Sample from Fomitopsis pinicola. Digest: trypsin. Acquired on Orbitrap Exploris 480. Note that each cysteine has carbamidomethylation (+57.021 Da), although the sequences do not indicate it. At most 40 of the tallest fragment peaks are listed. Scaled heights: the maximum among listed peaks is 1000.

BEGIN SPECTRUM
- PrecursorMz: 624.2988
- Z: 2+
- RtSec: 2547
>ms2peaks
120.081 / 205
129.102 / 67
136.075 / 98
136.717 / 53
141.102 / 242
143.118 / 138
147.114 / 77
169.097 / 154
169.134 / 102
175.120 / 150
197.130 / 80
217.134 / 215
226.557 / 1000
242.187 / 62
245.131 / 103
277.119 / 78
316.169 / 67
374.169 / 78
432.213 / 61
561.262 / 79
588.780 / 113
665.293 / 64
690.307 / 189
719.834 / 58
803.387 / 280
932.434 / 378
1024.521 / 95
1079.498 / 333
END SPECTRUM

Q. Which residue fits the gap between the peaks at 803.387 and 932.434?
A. The spacing of 129.047 matches glutamate (E), whose residue mass is 129.043.

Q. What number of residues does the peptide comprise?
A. Number of residues: 10.

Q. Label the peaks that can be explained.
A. immonium F 120.08, a2 141.10, b2 169.10, y1 175.12, int. PF-CO 217.13, int. PF 245.13, int. FE 277.12, b3 316.17, int. PFE 374.17, y3 432.21, y4 561.26, y9++ 588.78, y5 690.31, y6 803.39, y7 932.43, y8 1079.50

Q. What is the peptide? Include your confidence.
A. APFELEEQER
Probability correct: 99%
Runners-up: none found

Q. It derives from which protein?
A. L-lactate dehydrogenase (cytochrome) (DAEQUDRAFT_700767, A0A165UDI9, Daedalea quercina), residues 285 to 294 (other genes whose proteins hold it: 1).

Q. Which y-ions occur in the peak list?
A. y1, y3, y4, y5, y6, y7, y8 and y9.